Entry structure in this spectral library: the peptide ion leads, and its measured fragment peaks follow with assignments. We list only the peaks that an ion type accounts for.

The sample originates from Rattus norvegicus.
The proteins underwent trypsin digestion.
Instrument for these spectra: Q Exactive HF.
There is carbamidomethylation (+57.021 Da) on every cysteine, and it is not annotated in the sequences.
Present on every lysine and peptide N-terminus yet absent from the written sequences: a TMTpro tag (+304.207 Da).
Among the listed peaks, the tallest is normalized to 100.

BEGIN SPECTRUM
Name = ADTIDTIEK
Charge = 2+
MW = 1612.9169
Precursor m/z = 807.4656
#	m/z (Th)	intensity	ion
1	305.214	12	whole tag
2	376.251	11	b1
3	451.319	24	y1
4	491.278	23	b2
5	580.361	21	y2
6	592.326	14	b3
7	693.446	9	y3
8	705.409	12	b4
9	794.493	24	y4
10	820.436	33	b5
11	903.473	8	b6-H2O
12	909.520	16	y5
13	921.483	17	b6
14	1016.557	7	b7-H2O
15	1034.568	12	b7
16	1123.652	11	y7
17	1163.611	16	b8
18	1238.680	6	y8
19	1613.916	100	precursor
END SPECTRUM
Conf.: near certain, 99%